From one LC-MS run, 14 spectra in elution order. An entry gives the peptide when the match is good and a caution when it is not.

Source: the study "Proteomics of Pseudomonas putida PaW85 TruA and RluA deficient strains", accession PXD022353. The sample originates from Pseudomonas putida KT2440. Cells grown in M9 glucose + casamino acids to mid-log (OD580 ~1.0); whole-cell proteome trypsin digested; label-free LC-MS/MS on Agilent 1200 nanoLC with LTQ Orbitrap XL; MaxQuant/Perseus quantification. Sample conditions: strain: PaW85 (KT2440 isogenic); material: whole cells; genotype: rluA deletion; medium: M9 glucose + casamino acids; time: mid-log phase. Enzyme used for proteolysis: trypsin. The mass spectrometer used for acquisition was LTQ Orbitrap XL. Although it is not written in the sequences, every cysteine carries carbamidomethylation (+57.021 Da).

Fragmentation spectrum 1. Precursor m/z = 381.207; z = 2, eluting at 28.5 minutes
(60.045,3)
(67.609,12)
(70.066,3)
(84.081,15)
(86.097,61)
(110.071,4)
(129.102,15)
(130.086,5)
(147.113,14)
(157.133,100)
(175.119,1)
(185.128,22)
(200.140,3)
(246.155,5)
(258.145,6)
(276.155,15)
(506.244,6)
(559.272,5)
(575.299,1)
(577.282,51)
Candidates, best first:
#1 AIATEEK (0.85)
Share of listed intensity explained: 91%; Source protein: Transcription termination/antitermination protein NusA (nusA, Q88DV6); Location: 420-426
Explained peaks: 147.11 [y1]; 276.16 [y2]; 506.24 [y4]; 577.28 [y5]; 185.13 [b2]; 129.10 [y1-H2O]; 130.09 [y1-NH3]; 258.15 [y2-H2O]; 559.27 [y5-H2O]; 157.13 [a2]; 84.08 [K-NH3 immonium]; 86.10 [L/I immonium]

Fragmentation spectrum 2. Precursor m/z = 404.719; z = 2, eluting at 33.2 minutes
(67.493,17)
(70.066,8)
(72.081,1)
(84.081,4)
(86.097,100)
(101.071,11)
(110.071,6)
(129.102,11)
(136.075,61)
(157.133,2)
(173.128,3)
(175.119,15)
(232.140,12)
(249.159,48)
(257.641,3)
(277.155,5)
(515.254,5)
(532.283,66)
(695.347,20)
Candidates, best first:
#1 IYQATRG (0.55)
Explained peaks: 232.14 [y2]; 532.28 [y5]; 695.35 [y6]; 277.16 [b2]; 515.25 [y5-NH3]; 257.64 [y5-H2O 2+]; 249.16 [a2]; 86.10 [L/I immonium]; 101.07 [Q immonium]; 136.08 [Y immonium]

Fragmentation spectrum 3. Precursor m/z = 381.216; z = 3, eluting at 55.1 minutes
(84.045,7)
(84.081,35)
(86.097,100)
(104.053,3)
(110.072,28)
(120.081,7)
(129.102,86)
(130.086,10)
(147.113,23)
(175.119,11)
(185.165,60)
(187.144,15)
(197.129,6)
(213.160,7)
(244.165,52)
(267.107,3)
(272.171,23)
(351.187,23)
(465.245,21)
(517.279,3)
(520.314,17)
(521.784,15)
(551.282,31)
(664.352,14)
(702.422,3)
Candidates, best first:
#1 VLIDGSREPR (0.85)
Share of listed intensity explained: 44%; Source protein: Toluene-tolerance protein (ttg2E, Q88P90); Location: 34-43
Explained peaks: 175.12 [y1]; 272.17 [y2]; 351.19 [y6 2+]; 465.25 [y8 2+]; 521.78 [y9 2+]; 213.16 [b2]; 185.17 [a2]; 84.05 [E-H2O immonium]; 86.10 [L/I immonium]

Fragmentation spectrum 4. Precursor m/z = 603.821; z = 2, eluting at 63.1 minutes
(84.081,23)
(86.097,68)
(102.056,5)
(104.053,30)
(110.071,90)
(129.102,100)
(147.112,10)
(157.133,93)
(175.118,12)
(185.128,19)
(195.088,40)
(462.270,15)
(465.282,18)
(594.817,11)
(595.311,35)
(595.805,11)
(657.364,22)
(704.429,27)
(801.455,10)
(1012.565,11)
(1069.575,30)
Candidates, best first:
#1 HGNQLGGLSAPR (0.85)
Share of listed intensity explained: 47%; Source protein: DNA-3-methyladenine glycosylase I (PP_1642, Q88MD1); Location: 145-156
Explained peaks: 175.12 [y1]; 657.36 [y7]; 1012.57 [y10]; 1069.58 [y11]; 195.09 [b2]; 594.82 [parent-H2O 2+]; 595.31 [parent-NH3 2+]; 86.10 [L/I immonium]; 110.07 [H immonium]

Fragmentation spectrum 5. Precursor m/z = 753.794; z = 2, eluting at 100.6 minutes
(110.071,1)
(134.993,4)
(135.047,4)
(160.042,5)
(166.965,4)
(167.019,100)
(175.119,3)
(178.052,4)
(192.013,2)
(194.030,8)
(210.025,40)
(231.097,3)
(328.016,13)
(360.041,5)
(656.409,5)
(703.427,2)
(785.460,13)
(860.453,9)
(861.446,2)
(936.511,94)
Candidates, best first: not identified

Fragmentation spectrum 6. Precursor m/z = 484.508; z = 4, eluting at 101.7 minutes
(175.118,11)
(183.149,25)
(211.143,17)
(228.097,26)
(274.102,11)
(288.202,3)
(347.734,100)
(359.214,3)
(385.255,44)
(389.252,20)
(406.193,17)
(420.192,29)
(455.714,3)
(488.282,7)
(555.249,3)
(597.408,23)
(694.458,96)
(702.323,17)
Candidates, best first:
#1 IPAAPHLSCVGDTKAELR (0.90)
Share of listed intensity explained: 15%; Source protein: Methylenetetrahydrofolate reductase (metF, Q88D51); Location: 79-96
Explained peaks: 175.12 [y1]; 288.20 [y2]; 488.28 [y4]; 359.21 [y6 2+]; 211.14 [b2]; 183.15 [a2]

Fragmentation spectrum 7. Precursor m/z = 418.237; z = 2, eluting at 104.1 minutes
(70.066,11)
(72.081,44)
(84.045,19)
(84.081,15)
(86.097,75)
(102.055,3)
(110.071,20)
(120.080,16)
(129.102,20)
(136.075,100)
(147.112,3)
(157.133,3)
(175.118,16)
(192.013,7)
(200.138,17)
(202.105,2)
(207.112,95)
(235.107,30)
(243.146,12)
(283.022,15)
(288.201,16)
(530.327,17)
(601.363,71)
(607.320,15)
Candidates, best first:
#1 AYAIELR (0.50)
#2 AYALELR (0.05)
I/L variants: identical fragment masses.
Explained peaks (first sequence): 175.12 [y1]; 288.20 [y2]; 530.33 [y4]; 601.36 [y5]; 235.11 [b2]; 207.11 [a2]; 84.05 [E-H2O immonium]; 86.10 [L/I immonium]; 102.06 [E immonium]; 136.08 [Y immonium]

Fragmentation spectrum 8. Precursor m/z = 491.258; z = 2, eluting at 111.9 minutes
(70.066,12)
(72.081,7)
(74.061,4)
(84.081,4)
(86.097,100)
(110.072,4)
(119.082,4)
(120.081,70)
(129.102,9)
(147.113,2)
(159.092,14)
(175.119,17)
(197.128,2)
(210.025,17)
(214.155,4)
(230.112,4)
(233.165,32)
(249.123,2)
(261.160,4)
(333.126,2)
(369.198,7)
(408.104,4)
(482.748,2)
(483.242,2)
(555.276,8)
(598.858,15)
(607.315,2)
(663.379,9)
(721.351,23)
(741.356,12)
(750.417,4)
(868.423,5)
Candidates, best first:
#1 LFNSMIEK (0.70)
Explained peaks: 147.11 [y1]; 607.32 [y5]; 721.35 [y6]; 868.42 [y7]; 261.16 [b2]; 129.10 [y1-H2O]; 233.17 [a2]; 482.75 [parent-NH3 2+]; 84.08 [K-NH3 immonium]; 86.10 [L/I immonium]; 120.08 [F immonium]

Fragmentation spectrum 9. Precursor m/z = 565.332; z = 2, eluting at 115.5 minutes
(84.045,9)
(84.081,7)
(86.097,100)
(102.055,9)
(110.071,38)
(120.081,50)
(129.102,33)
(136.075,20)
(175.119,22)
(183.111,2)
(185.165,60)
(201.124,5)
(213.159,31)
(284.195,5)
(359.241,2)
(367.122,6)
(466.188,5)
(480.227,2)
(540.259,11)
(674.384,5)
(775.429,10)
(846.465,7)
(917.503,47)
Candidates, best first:
#1 LVAATSIDLAR (0.95)
Share of listed intensity explained: 61%; Source protein: Sigma-54 dependent transcriptional regulator (PP_5166, Q88CL4); Location: 164-174
Explained peaks: 175.12 [y1]; 359.24 [y3]; 674.38 [y6]; 775.43 [y7]; 846.47 [y8]; 917.50 [y9]; 213.16 [b2]; 284.20 [b3]; 185.17 [a2]; 183.11 [internal SI-H2O]; 201.12 [internal SI]; 86.10 [L/I immonium]

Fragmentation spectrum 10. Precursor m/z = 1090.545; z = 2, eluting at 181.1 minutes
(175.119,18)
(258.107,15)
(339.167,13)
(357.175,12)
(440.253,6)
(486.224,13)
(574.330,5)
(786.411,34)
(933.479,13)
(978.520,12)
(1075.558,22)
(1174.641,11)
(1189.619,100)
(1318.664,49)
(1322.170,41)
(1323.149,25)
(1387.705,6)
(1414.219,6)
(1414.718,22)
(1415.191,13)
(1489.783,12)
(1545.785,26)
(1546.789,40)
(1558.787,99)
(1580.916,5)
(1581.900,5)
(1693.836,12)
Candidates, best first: no reliable match

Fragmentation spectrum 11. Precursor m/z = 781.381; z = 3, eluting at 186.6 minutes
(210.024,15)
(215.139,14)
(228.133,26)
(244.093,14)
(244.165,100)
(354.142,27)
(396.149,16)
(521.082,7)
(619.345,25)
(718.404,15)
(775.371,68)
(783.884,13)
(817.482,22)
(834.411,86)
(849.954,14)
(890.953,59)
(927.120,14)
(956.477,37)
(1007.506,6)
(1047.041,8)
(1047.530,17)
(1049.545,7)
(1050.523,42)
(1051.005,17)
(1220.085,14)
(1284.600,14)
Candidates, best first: no reliable match

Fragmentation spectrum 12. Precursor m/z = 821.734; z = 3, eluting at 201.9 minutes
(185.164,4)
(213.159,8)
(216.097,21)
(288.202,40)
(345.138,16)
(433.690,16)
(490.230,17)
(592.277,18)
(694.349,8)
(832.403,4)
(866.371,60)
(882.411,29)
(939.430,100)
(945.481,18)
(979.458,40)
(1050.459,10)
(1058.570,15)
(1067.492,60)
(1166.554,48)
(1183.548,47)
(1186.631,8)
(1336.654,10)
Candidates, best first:
#1 NAHADNTAALFGIVQGGMYQDLR isolated at M+1 (0.90)
Share of listed intensity explained: 90%
Explained peaks: 288.20 [y2]; 694.35 [y5]; 882.41 [y7]; 939.43 [y8]; 1067.49 [y9]; 1166.55 [y10]; 1336.65 [y12]; 866.37 [b9]; 433.69 [b9 2+]; 979.46 [b10]; 490.23 [b10 2+]; 1183.55 [b12]; 592.28 [b12 2+]; 1050.46 [y9-NH3]; 185.16 [internal IV-CO]; 213.16 [internal IV]; 216.10 [internal NT]

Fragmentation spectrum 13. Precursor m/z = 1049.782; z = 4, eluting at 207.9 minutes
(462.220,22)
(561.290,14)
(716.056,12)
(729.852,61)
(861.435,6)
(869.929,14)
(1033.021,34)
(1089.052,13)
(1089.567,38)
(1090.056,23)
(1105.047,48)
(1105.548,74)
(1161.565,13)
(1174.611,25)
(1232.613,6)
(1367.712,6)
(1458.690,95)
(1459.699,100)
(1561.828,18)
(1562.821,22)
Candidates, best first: none found

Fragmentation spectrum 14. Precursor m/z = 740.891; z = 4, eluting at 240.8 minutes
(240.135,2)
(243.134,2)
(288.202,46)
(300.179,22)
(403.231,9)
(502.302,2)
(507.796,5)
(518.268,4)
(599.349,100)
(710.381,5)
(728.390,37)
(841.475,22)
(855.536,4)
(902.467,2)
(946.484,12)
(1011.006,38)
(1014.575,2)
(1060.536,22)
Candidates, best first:
#1 VKGGVTTVLITEYHMFDEVIEPVDLR (0.80)
#2 VKGGVTTVLITEYHMFEDVIEPVDLR (0.05)
The fragments do not clearly separate these candidates.
Explained peaks (first sequence): 288.20 [y2]; 403.23 [y3]; 502.30 [y4]; 599.35 [y5]; 300.18 [y5 2+]; 728.39 [y6]; 841.48 [y7]; 855.54 [b9]; 946.48 [b17 2+]; 1011.01 [b18 2+]; 1060.54 [b19 2+]; 710.38 [y6-H2O]; 243.13 [internal IE]